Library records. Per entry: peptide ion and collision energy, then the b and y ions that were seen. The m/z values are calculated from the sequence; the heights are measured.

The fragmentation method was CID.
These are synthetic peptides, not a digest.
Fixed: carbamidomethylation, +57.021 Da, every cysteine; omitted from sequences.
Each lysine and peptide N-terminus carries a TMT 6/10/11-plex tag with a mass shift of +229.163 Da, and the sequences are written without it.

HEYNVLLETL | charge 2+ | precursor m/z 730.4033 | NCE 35
(614.332, 100) = b8(2+)
(664.856, 79) = b9(2+)
(493.269, 39) = b6(2+)
(549.811, 37) = b7(2+)
(985.530, 28) = b6
(1098.615, 23) = b7
(436.727, 21) = b5(2+)
(872.446, 18) = b5
(1227.657, 8) = b8
(588.360, 4) = y5
(362.192, 3) = y3
(773.378, 3) = b4
(233.150, 2) = y2
(475.276, 2) = y4
(659.335, 2) = b3
(496.272, 1) = b2
(687.429, 1) = y6

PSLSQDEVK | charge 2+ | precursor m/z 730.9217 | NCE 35
(857.457, 100) = b6
(604.387, 82) = y3
(934.504, 44) = y6
(986.499, 37) = b7
(376.276, 36) = y1
(475.344, 31) = y2
(1085.568, 24) = b8
(414.255, 21) = b2
(527.339, 20) = b3
(614.371, 15) = b4
(1047.588, 12) = y7
(719.414, 9) = y4
(847.472, 9) = y5
(742.430, 8) = b5
(1134.620, 8) = y8

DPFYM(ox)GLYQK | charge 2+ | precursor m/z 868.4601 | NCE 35
(345.197, 100) = b1
(1391.723, 89) = y9
(667.398, 36) = y3
(752.382, 32) = b4
(376.276, 22) = y1
(504.334, 20) = y2
(984.539, 16) = y6
(1069.523, 16) = b7
(589.318, 14) = b3
(1360.645, 13) = b9
(899.417, 11) = b5
(1147.602, 11) = y7
(1232.586, 10) = b8
(780.482, 6) = y4
(574.305, 3) = y7(2+)
(956.439, 3) = b6
(442.250, 2) = b2
(492.773, 2) = y6(2+)
(1294.670, 2) = y8

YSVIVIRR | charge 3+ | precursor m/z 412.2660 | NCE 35
(579.334, 100) = b3
(530.839, 85) = b7(2+)
(175.119, 66) = y1
(692.418, 53) = b4
(543.373, 37) = y4
(444.304, 36) = y3
(480.266, 36) = b2
(328.732, 32) = y5(2+)
(272.190, 22) = y4(2+)
(393.234, 18) = b1
(791.486, 18) = b5
(331.220, 15) = y2
(421.782, 12) = y7(2+)
(222.656, 7) = y3(2+)
(904.570, 7) = b6
(378.266, 6) = y6(2+)
(656.457, 5) = y5
(166.114, 1) = y2(2+)

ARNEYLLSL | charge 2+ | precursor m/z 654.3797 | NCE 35
(545.316, 100) = b7(2+)
(588.832, 76) = b8(2+)
(488.774, 67) = b6(2+)
(976.541, 23) = b6
(432.232, 17) = b5(2+)
(1089.625, 16) = b7
(350.701, 14) = b4(2+)
(863.457, 8) = b5
(219.134, 5) = y2
(700.394, 5) = b4
(571.351, 3) = b3
(457.308, 2) = b2
(608.365, 2) = y5
(332.218, 1) = y3
(1007.552, 1) = y8
(1176.657, 1) = b8

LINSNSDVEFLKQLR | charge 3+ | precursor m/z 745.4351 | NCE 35
(631.395, 100) = y8(2+)
(973.515, 81) = b7
(517.340, 34) = y6(2+)
(1030.593, 30) = b14(2+)
(946.526, 28) = y14(2+)
(889.984, 26) = y13(2+)
(974.051, 23) = b13(2+)
(910.022, 15) = b12(2+)
(343.254, 13) = b1
(456.338, 12) = b2
(570.381, 11) = b3
(832.962, 10) = y12(2+)
(1201.626, 10) = b9
(1033.672, 8) = y6
(773.519, 7) = y4
(581.861, 6) = y7(2+)
(1162.715, 6) = y7
(657.413, 5) = b4
(771.456, 5) = b5
(886.604, 5) = y5
(688.909, 4) = y9(2+)
(732.425, 4) = y10(2+)
(789.446, 4) = y11(2+)
(858.488, 4) = b6
(1072.584, 4) = b8
(416.262, 3) = y3
(1261.783, 3) = y8
(387.263, 2) = y4(2+)
(443.805, 2) = y5(2+)
(1348.695, 2) = b10
(288.203, 1) = y2
(1376.810, 1) = y9
(1461.779, 1) = b11
(1463.842, 1) = y10

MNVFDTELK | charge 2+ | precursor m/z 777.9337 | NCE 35
(719.450, 100) = y4
(836.417, 98) = b5
(981.545, 38) = y6
(489.360, 30) = y2
(1066.508, 29) = b7
(1194.657, 25) = y8
(574.322, 22) = b3
(376.276, 21) = y1
(475.254, 19) = b2
(834.477, 19) = y5
(721.390, 16) = b4
(1179.592, 14) = b8
(361.211, 13) = b1
(1080.614, 10) = y7
(618.402, 7) = y3
(937.465, 7) = b6

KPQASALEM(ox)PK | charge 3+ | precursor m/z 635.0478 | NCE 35
(577.869, 100) = b7(2+)
(715.908, 100) = b9(2+)
(473.328, 88) = y2
(521.326, 75) = b6(2+)
(642.390, 75) = b8(2+)
(684.481, 50) = b2
(485.808, 25) = b5(2+)
(587.428, 25) = b1
(620.364, 25) = y3
(749.406, 25) = y4
(442.292, 12) = b4(2+)

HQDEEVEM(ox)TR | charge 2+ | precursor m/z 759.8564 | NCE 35
(610.315, 100) = b3
(909.398, 57) = y7
(1096.511, 25) = b7
(651.313, 22) = y5
(739.357, 21) = b4
(868.400, 21) = b5
(367.229, 17) = b1
(495.288, 16) = b2
(1152.484, 15) = y9
(672.801, 13) = b9(2+)
(967.468, 13) = b6
(423.202, 12) = y3
(512.716, 12) = y8(2+)
(1024.425, 12) = y8
(622.277, 9) = b8(2+)
(780.356, 9) = y6
(1344.594, 8) = b9
(434.704, 7) = b5(2+)
(484.238, 7) = b6(2+)
(548.759, 7) = b7(2+)
(1243.546, 5) = b8
(552.245, 4) = y4
(455.203, 2) = y7(2+)
(576.745, 2) = y9(2+)
(276.167, 1) = y2
(390.681, 1) = y6(2+)

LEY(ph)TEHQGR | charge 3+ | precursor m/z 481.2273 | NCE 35
(472.297, 100) = b2
(360.199, 42) = y3
(249.133, 33) = y4(2+)
(497.258, 27) = y4
(541.742, 24) = b6(2+)
(605.771, 24) = b7(2+)
(634.281, 19) = b8(2+)
(945.417, 17) = b5
(175.119, 16) = y1
(232.140, 15) = y2
(343.254, 12) = b1
(626.300, 10) = y5
(715.327, 10) = b3
(816.374, 10) = b4
(550.214, 7) = y8(2+)
(364.178, 6) = y6(2+)
(313.654, 5) = y5(2+)
(180.603, 2) = y3(2+)
(727.348, 2) = y6

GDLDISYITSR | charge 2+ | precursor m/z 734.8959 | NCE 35
(630.330, 100) = b4
(839.462, 95) = y7
(1067.573, 36) = y9
(402.219, 35) = b2
(993.509, 19) = b7
(1106.593, 18) = b8
(830.446, 12) = b6
(954.489, 10) = y8
(743.414, 6) = b5
(515.303, 5) = b3
(639.346, 4) = y5
(1207.641, 4) = b9
(1294.673, 4) = b10
(287.192, 3) = b1
(476.283, 3) = y4
(1182.600, 3) = y10
(363.199, 2) = y3
(262.151, 1) = y2